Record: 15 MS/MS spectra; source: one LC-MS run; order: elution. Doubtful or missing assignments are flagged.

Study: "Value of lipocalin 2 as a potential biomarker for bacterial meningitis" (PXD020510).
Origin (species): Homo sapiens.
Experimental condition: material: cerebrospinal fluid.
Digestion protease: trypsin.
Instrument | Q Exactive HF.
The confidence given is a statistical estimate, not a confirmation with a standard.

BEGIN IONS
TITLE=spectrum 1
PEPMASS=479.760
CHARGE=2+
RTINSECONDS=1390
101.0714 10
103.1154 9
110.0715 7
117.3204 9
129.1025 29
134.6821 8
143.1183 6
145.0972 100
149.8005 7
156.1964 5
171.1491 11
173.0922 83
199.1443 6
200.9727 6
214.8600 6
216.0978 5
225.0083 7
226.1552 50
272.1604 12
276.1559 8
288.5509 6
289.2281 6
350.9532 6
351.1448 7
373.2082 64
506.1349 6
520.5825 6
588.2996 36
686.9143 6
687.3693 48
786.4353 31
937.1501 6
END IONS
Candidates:
1) TAVVTNPKE (99%)
Assigned peaks: 145.10 (a2); 171.15 (int(VV-CO)); 173.09 (b2); 199.14 (int(VV)); 216.10 (int(TN)); 226.16 (int(PK)); 272.16 (b3); 276.16 (y2); 373.21 (y3); 588.30 (y5); 687.37 (y6); 786.44 (y7)

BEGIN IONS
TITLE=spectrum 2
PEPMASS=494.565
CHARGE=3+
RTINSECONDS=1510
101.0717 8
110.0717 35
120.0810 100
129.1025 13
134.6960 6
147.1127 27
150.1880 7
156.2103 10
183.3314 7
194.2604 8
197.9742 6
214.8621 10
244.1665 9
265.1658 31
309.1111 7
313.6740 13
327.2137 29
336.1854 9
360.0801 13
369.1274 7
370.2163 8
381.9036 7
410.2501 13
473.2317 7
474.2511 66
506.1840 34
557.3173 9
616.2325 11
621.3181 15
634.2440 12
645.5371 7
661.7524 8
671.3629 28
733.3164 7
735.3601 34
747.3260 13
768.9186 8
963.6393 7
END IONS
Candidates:
1) RLGM[+15.9949]FNIQHC[+119.0041]K (40%)
2) something else (60%)
Assigned peaks: 101.07 (immonium Q); 110.07 (immonium H); 120.08 (immonium F); 129.10 (y1-H2O); 147.11 (y1); 309.11 (y4-NH3^2); 327.21 (b3); 360.08 (int(HC[+119.0041])); 369.13 (y2); 410.25 (b4-CH4SO); 473.23 (precursor-CH4SO^3); 474.25 (b4); 506.18 (y3); 557.32 (b5-CH4SO); 616.23 (y4-H2O); 621.32 (b5); 634.24 (y4); 671.36 (b6-CH4SO); 735.36 (b6); 747.33 (y5)

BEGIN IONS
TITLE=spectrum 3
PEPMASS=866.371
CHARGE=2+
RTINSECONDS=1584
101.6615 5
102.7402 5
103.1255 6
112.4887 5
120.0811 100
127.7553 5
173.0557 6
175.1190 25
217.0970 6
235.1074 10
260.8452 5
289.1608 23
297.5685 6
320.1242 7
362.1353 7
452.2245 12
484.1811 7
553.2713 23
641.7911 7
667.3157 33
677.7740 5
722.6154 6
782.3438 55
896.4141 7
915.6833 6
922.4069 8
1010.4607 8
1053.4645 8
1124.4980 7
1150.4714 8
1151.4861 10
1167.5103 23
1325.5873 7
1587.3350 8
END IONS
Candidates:
1) GDFSSANNR(+0.98)DNTYNR (90%)
2) GDFSSANN(+0.98)RDNTYNR (5%)
The doubt is over which residue is modified.
Assigned peaks for the first candidate: 120.08 (immonium F); 173.06 (b2); 175.12 (y1); 217.10 (int(FS-H2O)); 235.11 (int(FS)); 289.16 (y2); 320.12 (b3); 452.22 (y3); 553.27 (y4); 667.32 (y5); 782.34 (y6); 922.41 (y7-NH3); 1053.46 (y8); 1167.51 (y9); 1325.59 (y11)

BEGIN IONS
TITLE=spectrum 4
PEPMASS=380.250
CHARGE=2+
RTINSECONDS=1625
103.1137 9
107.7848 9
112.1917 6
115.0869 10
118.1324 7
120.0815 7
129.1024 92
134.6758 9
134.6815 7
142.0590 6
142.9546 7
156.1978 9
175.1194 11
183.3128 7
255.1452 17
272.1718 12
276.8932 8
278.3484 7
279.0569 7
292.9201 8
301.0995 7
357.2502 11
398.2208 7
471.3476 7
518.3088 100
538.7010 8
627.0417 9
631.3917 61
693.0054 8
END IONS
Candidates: none found

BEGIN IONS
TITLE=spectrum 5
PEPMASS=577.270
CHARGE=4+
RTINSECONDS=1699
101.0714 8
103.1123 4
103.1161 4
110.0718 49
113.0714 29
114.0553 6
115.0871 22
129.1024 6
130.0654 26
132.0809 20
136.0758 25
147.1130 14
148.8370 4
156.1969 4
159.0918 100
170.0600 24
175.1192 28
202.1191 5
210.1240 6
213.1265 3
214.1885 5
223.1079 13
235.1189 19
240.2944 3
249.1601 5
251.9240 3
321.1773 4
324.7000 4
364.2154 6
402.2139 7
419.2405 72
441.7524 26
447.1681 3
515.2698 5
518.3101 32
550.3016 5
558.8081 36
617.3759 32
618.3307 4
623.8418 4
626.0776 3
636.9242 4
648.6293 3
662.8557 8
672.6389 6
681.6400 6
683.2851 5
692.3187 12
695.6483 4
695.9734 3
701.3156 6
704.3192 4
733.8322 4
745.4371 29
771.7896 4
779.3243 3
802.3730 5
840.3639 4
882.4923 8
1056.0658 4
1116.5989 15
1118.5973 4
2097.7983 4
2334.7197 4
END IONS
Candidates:
1) WCGGSRSGSCAHPHHQVVPFR isolated at M+1 (90%)
Assigned peaks: 101.07 (immonium Q); 110.07 (immonium H); 159.09 (immonium W); 175.12 (y1); 210.12 (y3^2); 235.12 (int(HP)); 402.21 (y3-NH3); 419.24 (y3); 441.75 (y7^2); 518.31 (y4); 558.81 (y9^2); 617.38 (y5); 662.86 (y11^2); 745.44 (y6); 882.49 (y7); 1116.60 (y9)

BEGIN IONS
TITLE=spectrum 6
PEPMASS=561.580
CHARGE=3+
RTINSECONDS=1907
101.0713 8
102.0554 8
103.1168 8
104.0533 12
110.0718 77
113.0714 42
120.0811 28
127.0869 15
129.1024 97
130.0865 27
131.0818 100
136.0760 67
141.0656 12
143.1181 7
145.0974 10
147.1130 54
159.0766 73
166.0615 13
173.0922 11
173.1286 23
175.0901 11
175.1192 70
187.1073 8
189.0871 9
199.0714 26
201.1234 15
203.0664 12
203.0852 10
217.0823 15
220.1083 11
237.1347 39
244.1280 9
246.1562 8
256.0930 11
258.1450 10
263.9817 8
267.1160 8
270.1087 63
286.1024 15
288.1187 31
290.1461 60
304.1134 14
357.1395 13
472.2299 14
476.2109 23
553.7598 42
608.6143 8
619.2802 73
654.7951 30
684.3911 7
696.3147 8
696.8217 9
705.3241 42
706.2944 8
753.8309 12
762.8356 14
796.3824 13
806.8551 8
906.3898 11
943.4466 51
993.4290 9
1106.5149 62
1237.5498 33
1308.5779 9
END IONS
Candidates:
1) TGESAEFVCKRGY[+79.9663]R (60%)
2) something else (40%)
Assigned peaks: 102.06 (immonium E); 120.08 (immonium F); 131.08 (a2); 136.08 (immonium Y); 141.07 (b2-H2O); 159.08 (b2); 175.12 (y1); 270.11 (b3-H2O); 288.12 (b3); 357.14 (b4-H2O); 619.28 (y9^2); 654.80 (y10^2); 753.83 (y12-H2O^2); 762.84 (y12^2); 1237.55 (y9); 1308.58 (y10)

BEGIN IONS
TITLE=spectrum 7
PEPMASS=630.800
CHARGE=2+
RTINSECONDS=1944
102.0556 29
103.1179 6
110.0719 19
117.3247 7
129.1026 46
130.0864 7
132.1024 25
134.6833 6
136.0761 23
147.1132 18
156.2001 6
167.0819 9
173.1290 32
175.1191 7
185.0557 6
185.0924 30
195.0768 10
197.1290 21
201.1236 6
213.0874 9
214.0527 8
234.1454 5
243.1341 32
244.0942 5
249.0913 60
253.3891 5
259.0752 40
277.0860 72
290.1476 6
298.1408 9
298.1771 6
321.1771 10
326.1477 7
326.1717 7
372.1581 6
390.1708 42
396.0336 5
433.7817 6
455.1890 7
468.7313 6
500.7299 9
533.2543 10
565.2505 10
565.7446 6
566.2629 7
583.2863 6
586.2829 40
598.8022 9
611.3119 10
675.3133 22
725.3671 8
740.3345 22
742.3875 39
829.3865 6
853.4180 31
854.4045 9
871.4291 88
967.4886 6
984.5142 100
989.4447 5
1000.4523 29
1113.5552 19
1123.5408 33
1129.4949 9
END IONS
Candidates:
1) M(+15.99)ELERPGGNEI (99%)
Assigned peaks: 102.06 (immonium E); 132.10 (y1); 213.09 (b2-CH4SO); 243.13 (y2-H2O); 244.09 (int(NE)); 249.09 (a2); 259.08 (b2-H2O); 277.09 (b2); 326.15 (int(PGGN)); 326.17 (b3-CH4SO); 372.16 (b3-H2O); 390.17 (b3); 455.19 (int(PGGNE)); 500.73 (b9^2); 565.25 (b10^2); 586.28 (y6); 598.80 (precursor-CH4SO^2); 611.31 (b5-CH4SO); 675.31 (b5); 742.39 (y7); 829.39 (b7); 853.42 (y8-H2O); 854.40 (y8-NH3); 871.43 (y8); 967.49 (y9-NH3); 984.51 (y9); 1000.45 (b9); 1113.56 (y10); 1129.49 (b10)

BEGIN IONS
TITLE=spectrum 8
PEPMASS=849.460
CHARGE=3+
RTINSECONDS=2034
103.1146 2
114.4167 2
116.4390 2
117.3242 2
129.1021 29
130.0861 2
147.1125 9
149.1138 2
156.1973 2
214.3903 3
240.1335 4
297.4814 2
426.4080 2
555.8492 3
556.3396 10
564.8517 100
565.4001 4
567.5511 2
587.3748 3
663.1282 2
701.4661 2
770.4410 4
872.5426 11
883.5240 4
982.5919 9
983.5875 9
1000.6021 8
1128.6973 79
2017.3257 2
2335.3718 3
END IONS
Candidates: no confident match

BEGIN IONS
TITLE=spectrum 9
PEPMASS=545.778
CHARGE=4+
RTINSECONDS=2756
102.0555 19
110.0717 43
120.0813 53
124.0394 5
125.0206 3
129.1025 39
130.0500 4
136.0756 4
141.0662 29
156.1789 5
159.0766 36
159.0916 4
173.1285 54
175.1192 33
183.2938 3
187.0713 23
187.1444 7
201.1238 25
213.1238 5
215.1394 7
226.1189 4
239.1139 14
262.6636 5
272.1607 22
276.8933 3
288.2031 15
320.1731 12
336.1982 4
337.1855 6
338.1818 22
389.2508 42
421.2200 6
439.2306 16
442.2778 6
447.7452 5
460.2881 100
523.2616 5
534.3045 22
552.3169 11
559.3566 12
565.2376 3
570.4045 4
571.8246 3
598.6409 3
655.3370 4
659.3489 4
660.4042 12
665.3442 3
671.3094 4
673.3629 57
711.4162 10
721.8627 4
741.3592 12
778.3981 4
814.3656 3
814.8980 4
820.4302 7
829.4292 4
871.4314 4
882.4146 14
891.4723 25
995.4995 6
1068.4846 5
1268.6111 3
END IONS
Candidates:
1) SLHTLFGDKLC[+305.0682]TVATLR (40%)
2) something else (60%)
Assigned peaks: 110.07 (immonium H); 120.08 (immonium F); 173.13 (a2); 175.12 (y1); 187.14 (int(TL-CO)); 201.12 (b2); 215.14 (int(TL)); 239.11 (int(HT)); 272.16 (int(TVA)); 288.20 (y2); 320.17 (b3-H2O); 338.18 (b3); 389.25 (y3); 421.22 (b4-H2O); 439.23 (b4); 442.28 (y4-H2O); 460.29 (y4); 534.30 (b5-H2O); 552.32 (b5); 559.36 (y5); 655.34 (y9^2); 660.40 (y6); 741.36 (y11^2); 814.90 (y12^2); 871.43 (b8); 1068.48 (y7)

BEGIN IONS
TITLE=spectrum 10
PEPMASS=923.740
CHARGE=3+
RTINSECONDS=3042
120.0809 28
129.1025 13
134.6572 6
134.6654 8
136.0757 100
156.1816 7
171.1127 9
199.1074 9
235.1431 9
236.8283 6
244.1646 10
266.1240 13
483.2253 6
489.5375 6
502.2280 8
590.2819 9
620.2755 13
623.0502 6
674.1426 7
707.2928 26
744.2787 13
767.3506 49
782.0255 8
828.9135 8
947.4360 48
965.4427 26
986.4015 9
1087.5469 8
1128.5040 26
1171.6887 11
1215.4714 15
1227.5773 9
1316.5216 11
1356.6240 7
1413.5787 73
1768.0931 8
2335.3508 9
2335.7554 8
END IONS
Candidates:
1) HQPQEFPTYVEPTNDEIC[+119.0041]EAFR (35%)
2) something else (65%)
Assigned peaks: 120.08 (immonium F); 136.08 (immonium Y); 171.11 (int(PT-CO)); 199.11 (int(PT)); 266.12 (b2); 483.23 (b8^2); 502.23 (int(PQEF)); 590.28 (int(PTYVE)); 620.28 (b5); 707.29 (y11^2); 744.28 (y5); 767.35 (b6); 947.44 (b8-H2O); 965.44 (b8); 986.40 (y7); 1128.50 (b9); 1215.47 (y9); 1227.58 (b10); 1316.52 (y10); 1356.62 (b11); 1413.58 (y11)

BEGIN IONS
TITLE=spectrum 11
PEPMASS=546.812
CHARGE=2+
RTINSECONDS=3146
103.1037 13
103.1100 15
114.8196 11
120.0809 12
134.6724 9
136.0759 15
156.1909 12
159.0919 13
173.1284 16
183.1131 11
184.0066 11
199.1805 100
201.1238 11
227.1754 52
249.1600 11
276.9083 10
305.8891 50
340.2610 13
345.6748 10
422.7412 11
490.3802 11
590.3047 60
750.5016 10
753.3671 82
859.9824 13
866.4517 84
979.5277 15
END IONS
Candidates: none found

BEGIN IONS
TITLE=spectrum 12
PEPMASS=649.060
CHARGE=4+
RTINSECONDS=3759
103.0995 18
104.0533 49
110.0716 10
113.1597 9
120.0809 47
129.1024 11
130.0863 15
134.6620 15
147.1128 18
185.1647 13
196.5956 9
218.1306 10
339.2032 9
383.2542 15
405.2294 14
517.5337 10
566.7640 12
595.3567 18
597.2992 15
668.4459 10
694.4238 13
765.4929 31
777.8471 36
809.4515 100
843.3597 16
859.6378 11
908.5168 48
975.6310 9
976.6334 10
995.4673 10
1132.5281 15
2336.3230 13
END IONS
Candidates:
1) LVRPEVDVMCTAFHDNEETFLK (90%)
Assigned peaks: 104.05 (immonium M); 110.07 (immonium H); 120.08 (immonium F); 129.10 (y1-H2O); 130.09 (y1-NH3); 147.11 (y1); 185.16 (a2); 339.20 (b6-NH3^2); 405.23 (b7^2); 566.76 (y9^2); 595.36 (b5); 694.42 (b6); 777.85 (y13^2); 809.45 (b7); 843.36 (y14^2); 908.52 (b8); 995.47 (y8); 1132.53 (y9)

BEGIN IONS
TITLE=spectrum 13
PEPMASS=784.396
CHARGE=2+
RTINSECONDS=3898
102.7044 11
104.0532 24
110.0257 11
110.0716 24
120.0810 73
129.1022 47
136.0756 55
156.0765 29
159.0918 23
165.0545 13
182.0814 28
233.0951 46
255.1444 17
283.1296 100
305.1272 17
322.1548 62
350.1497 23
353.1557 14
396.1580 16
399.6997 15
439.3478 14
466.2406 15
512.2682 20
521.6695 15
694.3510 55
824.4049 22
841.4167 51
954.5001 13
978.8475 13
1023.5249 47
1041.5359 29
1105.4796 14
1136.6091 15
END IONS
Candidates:
1) ISQHLDFISIMTY (99%)
Assigned peaks: 104.05 (immonium M); 110.07 (immonium H); 120.08 (immonium F); 136.08 (immonium Y); 182.08 (y1); 233.10 (int(MT)); 283.13 (y2); 353.16 (int(SQH)); 396.16 (y3-H2O); 466.24 (b4); 512.27 (b9-H2O^2); 694.35 (b6); 841.42 (b7); 954.50 (b8); 1023.52 (b9-H2O); 1041.54 (b9); 1136.61 (b10-H2O)

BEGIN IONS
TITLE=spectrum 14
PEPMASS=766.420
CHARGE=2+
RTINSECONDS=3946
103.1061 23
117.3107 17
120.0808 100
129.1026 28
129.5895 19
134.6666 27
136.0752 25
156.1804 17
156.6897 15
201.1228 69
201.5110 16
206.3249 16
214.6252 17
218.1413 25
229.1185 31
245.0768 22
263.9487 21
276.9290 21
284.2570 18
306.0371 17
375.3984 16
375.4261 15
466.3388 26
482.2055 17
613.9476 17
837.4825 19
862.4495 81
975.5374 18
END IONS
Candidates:
1) DIASGLIGPLIIC[+119.0041]K (40%)
2) something else (60%)
Assigned peaks: 129.10 (y1-H2O); 201.12 (a2); 229.12 (b2); 482.21 (y3); 862.45 (y7); 975.54 (y8)

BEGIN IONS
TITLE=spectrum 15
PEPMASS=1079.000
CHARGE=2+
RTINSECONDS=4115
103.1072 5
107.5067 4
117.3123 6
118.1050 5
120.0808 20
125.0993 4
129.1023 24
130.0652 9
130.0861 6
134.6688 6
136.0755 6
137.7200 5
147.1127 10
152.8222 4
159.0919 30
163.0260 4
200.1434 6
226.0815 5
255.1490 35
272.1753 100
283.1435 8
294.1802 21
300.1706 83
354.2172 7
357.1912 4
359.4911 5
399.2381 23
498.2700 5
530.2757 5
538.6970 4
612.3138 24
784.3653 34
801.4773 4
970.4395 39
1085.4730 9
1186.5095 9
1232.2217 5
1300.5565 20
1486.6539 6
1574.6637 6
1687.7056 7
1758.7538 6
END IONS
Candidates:
1) WLVANSWNTDWGDNGFFK (99%)
Assigned peaks: 120.08 (immonium F); 129.10 (y1-H2O); 130.09 (y1-NH3); 147.11 (y1); 159.09 (immonium W); 272.18 (a2); 294.18 (y2); 300.17 (b2); 399.24 (b3); 498.27 (y4); 612.31 (y5); 784.37 (y7); 970.44 (y8); 1085.47 (y9); 1186.51 (y10); 1300.56 (y11); 1687.71 (y14); 1758.75 (y15)